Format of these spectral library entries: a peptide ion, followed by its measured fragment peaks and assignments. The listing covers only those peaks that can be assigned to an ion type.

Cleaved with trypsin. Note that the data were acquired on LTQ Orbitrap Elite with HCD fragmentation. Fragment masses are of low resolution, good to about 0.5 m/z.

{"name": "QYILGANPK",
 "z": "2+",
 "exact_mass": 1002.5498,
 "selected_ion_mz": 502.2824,
 "peak_list": [[101.1, 6, "a1"], [129.1, 6, "y1-18"], [136.1, 5, "imm. Y"], [226.2, 7, "y2-18"], [244.2, 31, "y2"], [264.1, 21, "a2"], [274.2, 17, "b2-18"], [292.1, 12, "b2"], [340.2, 3, "y3-18"], [341.2, 7, "y3-17"], [358.3, 7, "y3"], [387.3, 10, "b3-18"], [388.3, 13, "b3-17"], [389.3, 3, "b3-17 13C"], [405.2, 9, "b3"], [406.1, 3, "b3 13C"], [429.3, 6, "y4"], [469.3, 5, "y5-17"], [486.3, 61, "y5"], [487.2, 12, "y5 13C"], [493.5, 100, "prec-18(2+)"], [500.2, 4, "b4-18"], [558.2, 2, "b5-17"], [599.4, 54, "y6"], [600.4, 17, "y6 13C"], [628.3, 5, "b6-18"], [712.5, 36, "y7"], [713.4, 12, "y7 13C"], [742.4, 10, "b7-18"], [875.6, 3, "y8"]]}
Confidence in the match: firm

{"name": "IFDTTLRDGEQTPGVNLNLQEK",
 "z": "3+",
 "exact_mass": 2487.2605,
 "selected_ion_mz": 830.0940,
 "peak_list": [[233.2, 31, "a2"], [261.2, 12, "b2"], [276.2, 6, "y2"], [376.2, 5, "b3"], [517.3, 7, "y4"], [556.6, 100, "y10(2+)"], [607.0, 13, "y11(2+)"], [631.4, 9, "y5"], [639.1, 9, "b11(2+)"], [680.6, 13, "b12-18(2+)"], [689.5, 11, "b12(2+)"], [744.5, 8, "y6"], [824.2, 9, "prec-18(3+)"], [858.5, 18, "y7"], [859.6, 11, "y7 13C"], [899.7, 6, "y16(2+)"], [1006.8, 6, "y18(2+)"], [1014.6, 12, "y9"], [1015.6, 7, "y9 13C"], [1094.6, 6, "y10-17"], [1111.7, 62, "y10"], [1112.7, 45, "y10 13C"], [1114.9, 51, "y20(2+)"], [1148.7, 10, "b10"], [1149.6, 8, "b10 13C"], [1188.5, 14, "y21(2+)"], [1212.8, 5, "y11"], [1276.7, 9, "b11"], [1277.7, 8, "b11 13C"], [1359.8, 5, "b12-18"], [1377.8, 25, "b12"], [1378.7, 22, "b12 13C"]]}
Confidence in the match: firm

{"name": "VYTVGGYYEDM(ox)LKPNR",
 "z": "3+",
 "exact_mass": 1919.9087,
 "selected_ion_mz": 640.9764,
 "peak_list": [[235.2, 66, "a2"], [263.1, 33, "b2"], [346.1, 24, "b3-18"], [364.1, 26, "b3"], [386.3, 51, "y3"], [387.3, 13, "y3 13C"], [445.2, 13, "b4-18 or y7(2+)"], [514.3, 15, "y4"], [591.5, 23, "y9(2+)"], [635.3, 18, "prec-18(3+)"], [673.0, 16, "y10(2+)"], [701.5, 30, "y11(2+)"], [730.2, 88, "y12(2+)"], [779.5, 48, "y13(2+)"], [830.1, 100, "y14(2+)"], [911.7, 14, "y15(2+)"], [1018.6, 10, "y8"]]}
Confidence in the match: firm

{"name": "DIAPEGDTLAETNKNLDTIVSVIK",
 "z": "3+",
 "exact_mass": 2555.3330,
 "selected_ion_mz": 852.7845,
 "peak_list": [[201.2, 27, "a2"], [229.1, 23, "b2"], [300.2, 7, "b3"], [446.4, 2, "y4"], [753.5, 100, "y21(3+)"], [759.6, 2, "y7"], [760.5, 1, "y7 13C"], [823.2, 3, "y15(2+)"], [874.6, 3, "y8"], [875.6, 1, "y8 13C"], [879.8, 2, "y16(2+)"], [930.3, 4, "y17(2+)"], [1016.4, 15, "y19(2+)"], [1081.0, 10, "y20(2+)"], [1101.8, 3, "y10"], [1102.8, 2, "y10 13C"], [1129.5, 64, "y21(2+)"], [1165.0, 22, "y22(2+)"]]}
Confidence in the match: firm